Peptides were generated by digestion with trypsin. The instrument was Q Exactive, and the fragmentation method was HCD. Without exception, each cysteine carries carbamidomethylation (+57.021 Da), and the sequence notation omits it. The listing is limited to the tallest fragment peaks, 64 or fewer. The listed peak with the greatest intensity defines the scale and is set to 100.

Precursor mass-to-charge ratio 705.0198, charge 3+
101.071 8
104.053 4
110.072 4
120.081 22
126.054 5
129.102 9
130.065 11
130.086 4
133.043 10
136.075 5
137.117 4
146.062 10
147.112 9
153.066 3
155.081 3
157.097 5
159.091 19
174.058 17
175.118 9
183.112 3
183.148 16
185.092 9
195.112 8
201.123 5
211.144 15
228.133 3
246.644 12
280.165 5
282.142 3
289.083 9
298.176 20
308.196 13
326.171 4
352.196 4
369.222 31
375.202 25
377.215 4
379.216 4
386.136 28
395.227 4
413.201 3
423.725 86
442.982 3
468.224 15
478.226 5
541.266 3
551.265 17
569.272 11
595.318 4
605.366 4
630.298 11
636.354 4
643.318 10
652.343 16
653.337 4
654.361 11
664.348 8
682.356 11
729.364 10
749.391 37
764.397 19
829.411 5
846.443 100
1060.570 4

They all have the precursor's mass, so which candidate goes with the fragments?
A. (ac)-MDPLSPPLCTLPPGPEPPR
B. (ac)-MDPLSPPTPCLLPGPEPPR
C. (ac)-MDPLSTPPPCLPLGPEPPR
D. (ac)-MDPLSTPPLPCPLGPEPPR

Selected: A, (ac)-MDPLSPPLCTLPPGPEPPR. b and y ions that find a matching peak: 13 for A, 10 for B, 8 for C and 8 for D.

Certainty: secure
Fragment ions: y8 at 846.443, y8++ at 423.725, y7 at 749.391, y3 at 369.222, b3 at 386.136, y7++ at 375.202, internal PLS at 298.176, y14++ at 764.397, b1 at 174.058, y6 at 652.343, internal PL-CO at 183.148, internal PPLC at 468.224, internal PL at 211.144, internal PPL at 308.196, internal PPLCTL at 682.356, internal PPLCT at 569.272, a1 at 146.062, imm. C(cam) at 133.043, y1 at 175.118, internal SP at 185.092, b2 at 289.083, internal PP at 195.112, internal PLS-H2O at 280.165, y8-NH3 at 829.411, internal SP-CO at 157.097, internal PPGPE at 478.226, internal LS at 201.123, y5 at 595.318, y3-NH3 at 352.196, internal PLSPPL at 605.366, y10 at 1060.570, imm. M at 104.053, internal PLSP at 395.227, internal DPL at 326.171, internal LS-H2O at 183.112, internal PG at 155.081, internal SPP at 282.142, internal DPLS at 413.201